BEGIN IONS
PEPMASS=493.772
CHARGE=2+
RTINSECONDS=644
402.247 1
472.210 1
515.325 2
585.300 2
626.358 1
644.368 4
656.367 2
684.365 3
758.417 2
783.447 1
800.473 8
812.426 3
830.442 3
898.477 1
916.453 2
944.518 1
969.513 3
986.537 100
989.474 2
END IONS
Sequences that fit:
1. ADRELVQR (99%)
Modifications: none
Molecular formula: C40H71N15O14
Monoisotopic mass: 985.5305 Da
Matched intensity: 92%
Backbone bonds with an ion: 6 of 7
Protein match: Chemotaxis receiver domain protein cheYII (CCNA_00446, A0A0H3C4P3)
Residues: 91-98
Residues the ladder does not order: A1-D2
Peak assignments: 986.54 is precursor, 800.47 is y6, 644.37 is y5, 812.43 is b7, 684.37 is b6, 656.37 is a6, 515.33 is y4, 585.30 is b5, 898.48 is y7-NH3, 783.45 is y6-NH3, 626.36 is y5-H2O, 402.25 is y3, 472.21 is b4

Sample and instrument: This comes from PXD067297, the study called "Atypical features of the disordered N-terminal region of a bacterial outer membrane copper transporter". The biological material was derived from Caulobacter vibrioides NA1000. Sample conditions: strain: NA1000; medium: PYE. Protease for the digest: trypsin. The instrument was timsTOF Pro.